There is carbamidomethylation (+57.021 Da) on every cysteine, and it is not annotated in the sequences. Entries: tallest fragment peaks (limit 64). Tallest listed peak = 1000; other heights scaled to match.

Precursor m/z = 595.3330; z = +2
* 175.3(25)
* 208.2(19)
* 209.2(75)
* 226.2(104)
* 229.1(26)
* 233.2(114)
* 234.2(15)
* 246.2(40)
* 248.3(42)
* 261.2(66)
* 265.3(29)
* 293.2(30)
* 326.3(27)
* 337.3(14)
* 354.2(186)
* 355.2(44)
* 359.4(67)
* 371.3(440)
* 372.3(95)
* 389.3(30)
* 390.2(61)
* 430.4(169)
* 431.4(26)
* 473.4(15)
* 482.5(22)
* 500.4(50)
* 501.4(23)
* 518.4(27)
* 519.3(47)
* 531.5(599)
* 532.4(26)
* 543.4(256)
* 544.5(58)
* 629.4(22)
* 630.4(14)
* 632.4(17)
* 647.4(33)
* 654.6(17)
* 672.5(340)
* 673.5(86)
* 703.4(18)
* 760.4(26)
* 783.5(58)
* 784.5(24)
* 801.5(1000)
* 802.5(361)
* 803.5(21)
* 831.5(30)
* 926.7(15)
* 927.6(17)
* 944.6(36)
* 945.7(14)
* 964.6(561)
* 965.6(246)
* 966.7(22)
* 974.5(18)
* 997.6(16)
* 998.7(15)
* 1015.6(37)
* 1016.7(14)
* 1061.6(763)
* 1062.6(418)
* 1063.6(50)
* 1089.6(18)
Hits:
* KPYEQ[Deamidated]LAIAR (99%)
Calculated mass: 1188.6503 Da
Matched intensity: 85%
Backbone bonds with an ion: 9 of 9
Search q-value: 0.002
Source protein: Lipoprotein (MXAN_5683, Q1D0K2)
Location: 170-179
Observed mass: 1188.651 Da
Order not shown by the fragments: none
Assigned peaks: 175.3 [y(1)]; 208.2 [b(2)-H2O]; 209.2 [b(2)-NH3]; 226.2 [b(2)]; 229.1 [y(2)-NH3]; 246.2 [y(2)]; 359.4 [y(3)]; 371.3 [b(3)-H2O]; 389.3 [b(3)]; 430.4 [y(4)]; 431.4 [y(4) isotope]; 500.4 [b(4)-H2O]; 518.4 [b(4)]; 531.5 [y(9)++]; 543.4 [y(5)]; 544.5 [y(5) isotope]; 629.4 [b(5)-H2O]; 647.4 [b(5)]; 672.5 [y(6)]; 673.5 [y(6) isotope]; 760.4 [b(6)]; 783.5 [y(7)-H2O]; 801.5 [y(7)]; 802.5 [y(7) isotope]; 831.5 [b(7)]; 927.6 [b(8)-NH3]; 944.6 [b(8)]; 945.7 [b(8) isotope]; 964.6 [y(8)]; 965.6 [y(8) isotope]; 997.6 [b(9)-H2O]; 1015.6 [b(9)]; 1016.7 [b(9) isotope]; 1061.6 [y(9)]; 1062.6 [y(9) isotope]

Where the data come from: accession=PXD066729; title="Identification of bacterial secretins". The study identifies the proteins forming slime-secreting nozzle structures in gliding myxobacteria and cyanobacteria. Nozzle-enriched fractions from cell envelopes of Myxococcus xanthus and several filamentous cyanobacteria were purified by density gradients and analysed by mass spectrometry to identify PilQ/GspD family secretins. Experimental condition: organism: Microcoleus autumnalis (Phormidium autumnale); material: cell envelope. Protein digestion was performed with trypsin. Acquisition: CID on LTQ Orbitrap Elite. Low-resolution MS/MS; allow 0.5 m/z on fragment masses.